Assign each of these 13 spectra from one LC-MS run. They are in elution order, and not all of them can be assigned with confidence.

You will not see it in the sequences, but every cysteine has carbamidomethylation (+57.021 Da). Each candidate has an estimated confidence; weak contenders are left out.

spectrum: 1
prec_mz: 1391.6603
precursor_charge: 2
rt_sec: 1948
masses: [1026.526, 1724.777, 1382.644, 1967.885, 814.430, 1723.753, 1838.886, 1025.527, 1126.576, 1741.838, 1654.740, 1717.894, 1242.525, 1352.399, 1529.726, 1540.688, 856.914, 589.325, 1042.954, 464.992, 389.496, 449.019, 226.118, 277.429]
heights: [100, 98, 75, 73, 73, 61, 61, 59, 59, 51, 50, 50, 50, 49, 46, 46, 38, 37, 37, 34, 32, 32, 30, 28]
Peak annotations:
ion	m/z
y5	589.325
y7 +PQ	814.430
y9 +PN	1025.527
y10 +T	1126.576
y15	1723.753
b15	1654.740
y9+i	1026.526
Match: ALISQGCDVIGQHCDTPNPQLEAEK picked at isotope +2
Match probability: 0.60
Alternatives: something else (0.40)

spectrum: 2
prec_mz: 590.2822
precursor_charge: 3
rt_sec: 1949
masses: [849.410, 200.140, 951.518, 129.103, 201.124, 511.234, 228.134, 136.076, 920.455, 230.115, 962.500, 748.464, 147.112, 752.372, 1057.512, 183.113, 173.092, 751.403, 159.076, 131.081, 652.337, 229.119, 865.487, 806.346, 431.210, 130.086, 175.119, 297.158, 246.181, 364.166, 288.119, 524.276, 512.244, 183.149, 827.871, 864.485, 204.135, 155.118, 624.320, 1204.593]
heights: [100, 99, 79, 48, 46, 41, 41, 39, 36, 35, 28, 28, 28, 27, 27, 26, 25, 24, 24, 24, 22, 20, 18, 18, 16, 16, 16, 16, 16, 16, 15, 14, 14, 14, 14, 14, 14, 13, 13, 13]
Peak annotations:
ion	m/z
y1 +R	175.119
y6	752.372
y7 +P	849.410
y8 +A	920.455
y9 +H	1057.512
y10 +F	1204.593
y14^2	827.871
b2 +ID	229.119
a2	201.124
int. DAT	288.119
imm. Y	136.076
Match: IDATYFHAPPYTSER picked at isotope +1
Match probability: 0.99

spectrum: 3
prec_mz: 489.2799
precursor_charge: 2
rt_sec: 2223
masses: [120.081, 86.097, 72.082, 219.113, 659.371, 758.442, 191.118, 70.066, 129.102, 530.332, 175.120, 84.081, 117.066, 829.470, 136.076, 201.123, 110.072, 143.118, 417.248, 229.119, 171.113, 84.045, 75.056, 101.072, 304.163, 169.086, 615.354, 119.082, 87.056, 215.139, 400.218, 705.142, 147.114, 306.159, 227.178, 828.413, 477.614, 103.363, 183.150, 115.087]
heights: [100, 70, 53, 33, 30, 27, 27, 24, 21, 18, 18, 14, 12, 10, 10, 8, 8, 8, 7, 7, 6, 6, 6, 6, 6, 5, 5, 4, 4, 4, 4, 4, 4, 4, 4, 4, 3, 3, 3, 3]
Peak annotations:
ion	m/z
y1 +R	175.120
y2 +E	304.163
y3 +L	417.248
y4 +I	530.332
y5 +E	659.371
y6 +V	758.442
y7 +A	829.470
b2 +FA	219.113
y3-NH3	400.218
a2	191.118
int. AV-CO	143.118
int. AV	171.113
int. VE-CO	201.123
int. IL	227.178
int. VE	229.119
imm. V	72.082
imm. E-H2O	84.045
imm. L/I	86.097
imm. F	120.081
Match: FAVEILER picked at isotope +1
Match probability: 0.99

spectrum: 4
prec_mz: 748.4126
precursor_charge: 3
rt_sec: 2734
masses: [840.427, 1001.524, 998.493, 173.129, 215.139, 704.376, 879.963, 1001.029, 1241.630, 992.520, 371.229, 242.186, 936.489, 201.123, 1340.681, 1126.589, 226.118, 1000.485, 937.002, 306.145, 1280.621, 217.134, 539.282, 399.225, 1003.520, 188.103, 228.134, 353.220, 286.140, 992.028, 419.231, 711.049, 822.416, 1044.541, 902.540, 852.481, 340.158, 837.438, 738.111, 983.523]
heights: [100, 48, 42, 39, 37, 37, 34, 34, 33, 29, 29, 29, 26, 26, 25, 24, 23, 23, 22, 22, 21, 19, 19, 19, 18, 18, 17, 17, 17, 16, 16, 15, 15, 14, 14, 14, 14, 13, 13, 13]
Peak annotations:
ion	m/z
y5	539.282
y8 +PGF	840.427
y10 +GT	998.493
y11 +K	1126.589
y12 +D	1241.630
y13 +V	1340.681
y17^2	879.963
y18^2 +I	936.489
y19^2 +E	1001.029
b2 +LK	242.186
b3 +E	371.229
b8	902.540
b16^2	852.481
y8-H2O	822.416
y19-H2O^2	992.028
y19-NH3^2	992.520
b3-H2O	353.220
int. IS-CO	173.129
int. IS	201.123
int. SAF	306.145
int. ISAF	419.231
y19^2+i	1001.524
Match: LKEISAFIVDKGTPGFSFGTK picked at isotope +1
Match probability: 0.90

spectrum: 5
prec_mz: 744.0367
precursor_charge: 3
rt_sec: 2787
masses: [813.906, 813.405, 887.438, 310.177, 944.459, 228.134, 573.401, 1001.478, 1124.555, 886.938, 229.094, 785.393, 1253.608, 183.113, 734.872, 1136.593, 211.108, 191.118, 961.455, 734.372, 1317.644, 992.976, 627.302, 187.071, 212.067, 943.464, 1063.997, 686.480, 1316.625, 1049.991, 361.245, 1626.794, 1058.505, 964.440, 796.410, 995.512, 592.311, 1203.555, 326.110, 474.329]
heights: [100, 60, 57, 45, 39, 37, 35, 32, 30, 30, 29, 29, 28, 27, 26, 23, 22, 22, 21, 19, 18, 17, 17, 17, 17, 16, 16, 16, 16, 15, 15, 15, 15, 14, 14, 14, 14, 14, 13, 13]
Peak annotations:
ion	m/z
y2 +YK	310.177
y8	995.512
y9 +E	1124.555
y10 +E	1253.608
y10^2	627.302
y12^2 +TL	734.372
y14^2 +GT	813.405
y15^2 +F	886.938
y16^2 +N[+0.9840]	944.459
y17^2 +N	1001.478
y18^2 +N	1058.505
b2 +LN	228.134
y17-NH3^2	992.976
y18-NH3^2	1049.991
b2-NH3	211.108
int. NN	229.094
y12^2+i	734.872
y14^2+i	813.906
y15^2+i	887.438
Match: LNNN[+0.9840]FGTTLEEATRDELYK picked at isotope +1
Match probability: 0.55
Alternatives: LNNNFGTTLEEATRDELYK picked at isotope +2 (0.25); LNN[+0.9840]NFGTTLEEATRDELYK picked at isotope +1 (0.05)
A deamidated peptide is hard to tell from a heavier isotope of the unmodified one.

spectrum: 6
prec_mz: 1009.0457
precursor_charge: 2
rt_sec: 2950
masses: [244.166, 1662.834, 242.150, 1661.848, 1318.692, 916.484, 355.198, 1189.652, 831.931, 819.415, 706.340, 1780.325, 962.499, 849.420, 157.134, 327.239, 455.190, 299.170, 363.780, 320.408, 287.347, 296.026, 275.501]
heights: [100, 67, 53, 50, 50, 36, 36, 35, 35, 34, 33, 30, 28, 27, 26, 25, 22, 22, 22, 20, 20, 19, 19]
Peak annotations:
ion	m/z
y2 +PK	244.166
y6	706.340
y7 +L	819.415
y10 +IKE	1189.652
y11 +E	1318.692
y15	1661.848
y17^2 +GI	916.484
b3 +ALG	242.150
y3-H2O	355.198
a2	157.134
Match: ALGIGTNAEIKELFGEEPK picked at isotope +1
Match probability: 0.90

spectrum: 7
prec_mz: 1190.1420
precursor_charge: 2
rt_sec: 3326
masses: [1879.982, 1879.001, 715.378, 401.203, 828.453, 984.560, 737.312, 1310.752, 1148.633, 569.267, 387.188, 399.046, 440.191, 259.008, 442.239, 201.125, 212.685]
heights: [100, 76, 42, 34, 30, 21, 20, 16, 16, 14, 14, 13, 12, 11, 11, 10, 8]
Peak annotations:
ion	m/z
y7	715.378
y8 +L	828.453
y10 +GV	984.560
y13 +VNL	1310.752
y18	1879.001
b4	401.203
int. TDAV	387.188
Match: LTDAVPEINDVNLGVLPAVEGSR picked at isotope +1
Match probability: 0.90

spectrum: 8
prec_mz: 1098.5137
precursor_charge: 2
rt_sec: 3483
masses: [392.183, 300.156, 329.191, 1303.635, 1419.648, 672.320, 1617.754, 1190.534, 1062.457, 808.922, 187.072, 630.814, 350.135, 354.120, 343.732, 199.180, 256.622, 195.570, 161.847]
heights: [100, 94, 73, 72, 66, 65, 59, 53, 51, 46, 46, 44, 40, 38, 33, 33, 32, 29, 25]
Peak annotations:
ion	m/z
y5	672.320
y8 +NEF	1062.457
y9 +Q	1190.534
y10 +L	1303.635
y13 +QAD	1617.754
b3 +LYD	392.183
int. ADL	300.156
Match: LYDVSQADLQNEFCFFAK picked at isotope +1
Match probability: 0.90

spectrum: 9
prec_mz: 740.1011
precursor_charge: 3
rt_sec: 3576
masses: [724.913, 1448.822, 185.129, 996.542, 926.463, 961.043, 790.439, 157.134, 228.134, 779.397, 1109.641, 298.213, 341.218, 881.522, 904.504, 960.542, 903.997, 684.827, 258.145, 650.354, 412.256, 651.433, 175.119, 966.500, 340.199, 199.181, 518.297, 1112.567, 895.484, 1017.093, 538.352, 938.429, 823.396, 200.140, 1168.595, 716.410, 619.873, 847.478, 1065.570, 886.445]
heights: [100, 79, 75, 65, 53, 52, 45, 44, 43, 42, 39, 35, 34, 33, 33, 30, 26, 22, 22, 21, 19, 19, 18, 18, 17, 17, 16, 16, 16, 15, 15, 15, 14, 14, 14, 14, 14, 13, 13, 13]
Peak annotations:
ion	m/z
y1 +R	175.119
y4 +HLL	538.352
y5 +L	651.433
y7 +TE	881.522
y8 +D	996.542
y9 +L	1109.641
y12 +PNK	1448.822
y12^2	724.913
y13^2 +M	790.439
y15^2 +NL	903.997
y16^2 +L	960.542
y17^2 +I	1017.093
b2 +IA	185.129
b3 +I	298.213
y12-NH3^2	716.410
y15-NH3^2	895.484
a2	157.134
int. LN-CO	200.140
int. LN	228.134
int. PNK	340.199
int. ILN	341.218
int. AILN	412.256
y15^2+i	904.504
y16^2+i	961.043
Match: IAILNLMPNKLDTELHLLR picked at isotope +1
Match probability: 0.99

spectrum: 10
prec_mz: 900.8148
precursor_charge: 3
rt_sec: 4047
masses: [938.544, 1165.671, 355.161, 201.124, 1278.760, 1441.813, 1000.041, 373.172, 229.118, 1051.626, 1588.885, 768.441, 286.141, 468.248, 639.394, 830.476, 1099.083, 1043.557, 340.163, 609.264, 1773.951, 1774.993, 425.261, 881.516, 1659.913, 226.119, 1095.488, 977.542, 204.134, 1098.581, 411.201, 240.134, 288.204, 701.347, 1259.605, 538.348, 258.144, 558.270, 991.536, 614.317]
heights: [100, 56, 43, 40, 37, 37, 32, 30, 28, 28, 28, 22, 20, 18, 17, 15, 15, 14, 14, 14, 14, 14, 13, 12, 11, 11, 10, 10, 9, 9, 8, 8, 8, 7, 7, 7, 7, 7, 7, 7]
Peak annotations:
ion	m/z
y2 +LR	288.204
y3 +H	425.261
y4 +L	538.348
y5 +T	639.394
y6 +E	768.441
y7 +L	881.516
y8 +G	938.544
y9 +I	1051.626
y10 +N	1165.671
y11 +L	1278.760
y12 +Y	1441.813
y13 +F	1588.885
y14 +A	1659.913
y14^2	830.476
y15 +N	1773.951
y17^2 +PQ	1000.041
y18^2 +S	1043.557
b2 +DL	229.118
b3 +G	286.141
b4 +S	373.172
b6 +IQ	614.317
b7 +S	701.347
y17-NH3^2	991.536
y19-H2O^2	1098.581
y19-NH3^2	1099.083
b4-H2O	355.161
b5-H2O	468.248
a2	201.124
a3	258.144
int. PQ	226.119
int. PQN	340.163
int. PQNA	411.201
int. PQNAF	558.270
Match: DLGSIQSPQNAFYLNIGLETLHLR picked at isotope +1
Match probability: 0.99

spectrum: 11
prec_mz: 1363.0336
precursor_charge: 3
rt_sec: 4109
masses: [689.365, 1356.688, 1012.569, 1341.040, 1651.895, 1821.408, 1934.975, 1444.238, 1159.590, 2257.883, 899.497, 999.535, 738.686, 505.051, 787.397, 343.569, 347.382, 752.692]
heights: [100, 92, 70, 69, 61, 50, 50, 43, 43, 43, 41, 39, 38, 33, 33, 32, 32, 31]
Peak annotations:
ion	m/z
y6	689.365
y12	1356.688
b8	899.497
b9 +L	1012.569
b10 +M[+15.9949]	1159.590
Match: GVKKEEDLLM[+15.9949]LEELADLLGGQVACTRPVAEN[+0.9840]GWLDAK picked at isotope +2
Match probability: 0.45
Alternatives: GVKKEEDLLM[+15.9949]LEELADLLGGQVACTRPVAENGWLDAK picked at isotope +3 (0.10); something else (0.45)
A deamidated peptide is hard to tell from a heavier isotope of the unmodified one.

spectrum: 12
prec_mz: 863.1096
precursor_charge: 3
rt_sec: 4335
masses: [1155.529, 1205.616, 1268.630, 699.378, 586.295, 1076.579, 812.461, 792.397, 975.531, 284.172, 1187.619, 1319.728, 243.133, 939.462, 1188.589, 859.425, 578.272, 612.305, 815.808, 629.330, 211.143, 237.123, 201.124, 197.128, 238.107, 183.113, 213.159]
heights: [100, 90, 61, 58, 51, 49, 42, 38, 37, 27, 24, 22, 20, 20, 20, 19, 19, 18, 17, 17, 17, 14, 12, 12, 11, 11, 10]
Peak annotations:
ion	m/z
y2 +HK	284.172
y5 +SNT	586.295
y6 +L	699.378
y7 +L	812.461
y8 +Y	975.531
y9 +T	1076.579
y10 +E	1205.616
b6	629.330
b7 +Y	792.397
b8 +F	939.462
b10 +TD	1155.529
b10^2	578.272
b11 +L	1268.630
y10-H2O	1187.619
y10-NH3	1188.589
b6-NH3	612.305
int. LS-H2O	183.113
int. LS	201.124
int. IE	243.133
Match: KQLDGSYFTDLIETYLLSNTHK picked at isotope +1
Match probability: 0.99

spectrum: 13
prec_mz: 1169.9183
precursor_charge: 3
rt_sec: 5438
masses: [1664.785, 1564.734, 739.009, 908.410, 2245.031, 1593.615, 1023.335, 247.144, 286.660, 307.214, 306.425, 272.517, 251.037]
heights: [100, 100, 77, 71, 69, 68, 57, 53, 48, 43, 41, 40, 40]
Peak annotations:
ion	m/z
y7	908.410
y13	1564.734
b2 +VF	247.144
Match: VFLGQVAENITDDIDLVVYTAAIHPENEEYK picked at isotope +2
Match probability: 0.25
Alternatives: VFLGQVAEN[+0.9840]ITDDIDLVVYTAAIHPENEEYK picked at isotope +1 (0.25); VFLGQ[+0.9840]VAENITDDIDLVVYTAAIHPENEEYK picked at isotope +1 (0.05); something else (0.45)
A deamidated peptide is hard to tell from a heavier isotope of the unmodified one.

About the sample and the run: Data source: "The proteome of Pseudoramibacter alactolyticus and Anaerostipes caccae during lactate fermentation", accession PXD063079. Organisms in this study: Anaerostipes caccae and Pseudoramibacter alactolyticus. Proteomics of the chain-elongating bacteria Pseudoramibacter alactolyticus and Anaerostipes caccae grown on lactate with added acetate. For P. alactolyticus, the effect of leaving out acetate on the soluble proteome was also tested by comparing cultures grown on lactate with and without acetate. The sample: material: cells; time: mid-exponential phase. enzyme=trypsin. Acquired on Q Exactive with HCD.